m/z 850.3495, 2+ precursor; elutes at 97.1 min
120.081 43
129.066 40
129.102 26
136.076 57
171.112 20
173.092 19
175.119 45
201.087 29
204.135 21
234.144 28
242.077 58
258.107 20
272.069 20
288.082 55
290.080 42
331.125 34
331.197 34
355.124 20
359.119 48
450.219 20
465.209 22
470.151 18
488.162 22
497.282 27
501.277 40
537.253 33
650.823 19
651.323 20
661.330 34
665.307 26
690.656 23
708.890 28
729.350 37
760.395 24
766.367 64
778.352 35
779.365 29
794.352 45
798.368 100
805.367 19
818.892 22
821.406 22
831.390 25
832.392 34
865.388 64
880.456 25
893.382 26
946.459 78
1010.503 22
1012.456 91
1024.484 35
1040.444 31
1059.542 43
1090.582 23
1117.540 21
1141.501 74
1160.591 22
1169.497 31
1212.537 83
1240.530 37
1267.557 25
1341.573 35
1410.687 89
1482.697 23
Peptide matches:
1) DS[Formyl]GAEAEFAEQSSESK, 75%
2) [Formyl]-DSGAEAEFAEQSSESK, 10%
3) another sequence or form, 15%
Assignments for the first candidate:
234.144  y2
450.219  y4
537.253  y5
665.307  y6
794.352  y7
865.388  y8
1012.456  y9
1141.501  y10
1212.537  y11
1341.573  y12
288.082  b3
359.119  b4
488.162  b5
129.102  y1-H2O
470.151  b5-H2O
331.125  a4
258.107  int. GAE
120.081  Imm-F

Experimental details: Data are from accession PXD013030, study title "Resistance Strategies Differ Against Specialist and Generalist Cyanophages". The sample: organism: Synechococcus; treatment: uninfected. The proteins underwent trypsin digestion. Mass spectrometer: Q Exactive. Fragmentation method: HCD.